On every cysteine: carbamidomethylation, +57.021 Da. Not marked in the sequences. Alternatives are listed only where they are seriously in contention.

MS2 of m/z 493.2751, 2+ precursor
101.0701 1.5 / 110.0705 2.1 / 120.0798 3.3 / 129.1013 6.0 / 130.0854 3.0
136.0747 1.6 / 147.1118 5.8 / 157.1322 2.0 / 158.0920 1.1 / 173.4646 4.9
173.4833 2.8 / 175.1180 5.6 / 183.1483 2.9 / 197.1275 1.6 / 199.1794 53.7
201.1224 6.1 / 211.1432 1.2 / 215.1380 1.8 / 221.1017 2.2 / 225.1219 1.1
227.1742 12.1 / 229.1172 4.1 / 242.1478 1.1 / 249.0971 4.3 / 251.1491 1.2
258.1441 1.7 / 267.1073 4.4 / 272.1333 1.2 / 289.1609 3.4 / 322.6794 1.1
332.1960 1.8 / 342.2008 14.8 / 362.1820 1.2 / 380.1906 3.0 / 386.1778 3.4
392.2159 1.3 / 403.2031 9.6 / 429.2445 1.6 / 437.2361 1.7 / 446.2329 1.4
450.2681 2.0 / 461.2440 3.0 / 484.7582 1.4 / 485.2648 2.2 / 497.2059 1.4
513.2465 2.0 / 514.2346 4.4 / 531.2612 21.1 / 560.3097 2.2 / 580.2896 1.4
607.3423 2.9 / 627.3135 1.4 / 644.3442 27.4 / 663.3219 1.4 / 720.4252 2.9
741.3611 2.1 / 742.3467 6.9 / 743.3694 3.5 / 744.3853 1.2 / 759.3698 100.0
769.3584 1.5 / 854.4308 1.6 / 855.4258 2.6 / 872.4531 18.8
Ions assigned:
| m/z | ion |
|---|---|
| 175.1180 | y1 |
| 289.1609 | y2 |
| 403.2031 | y3 |
| 531.2612 | y4 |
| 644.3442 | y5 |
| 322.6794 | y5^2 |
| 759.3698 | y6 |
| 380.1906 | y6^2 |
| 872.4531 | y7 |
| 227.1742 | b2 |
| 342.2008 | b3 |
| 158.0920 | y1-NH3 |
| 272.1333 | y2-NH3 |
| 386.1778 | y3-NH3 |
| 513.2465 | y4-H2O |
| 514.2346 | y4-NH3 |
| 627.3135 | y5-NH3 |
| 741.3611 | y6-H2O |
| 742.3467 | y6-NH3 |
| 855.4258 | y7-NH3 |
| 199.1794 | a2 |
| 484.7582 | parent-NH3^2 |
| 201.1224 | int(LD-CO) |
| 229.1172 | int(LD) |
| 242.1478 | int(LQ) |
| 101.0701 | Q immonium |
ID: LLDLQNNR
Est. probability: 99%
Modified residues: none
Formula: C41H72N14O14
Theoretical neutral mass: 984.5352 Da
Backbone bonds with an ion: 7 of 7
Order not shown by the fragments: none

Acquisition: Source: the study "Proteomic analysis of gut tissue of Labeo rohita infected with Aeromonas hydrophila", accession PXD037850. Biological source: Labeo rohita. Sample details: material: intestine tissue; treatment: vehicle (PBS injection); time: 48 hours post infection. Digestion protease: trypsin. Instrument: Orbitrap Fusion, HCD.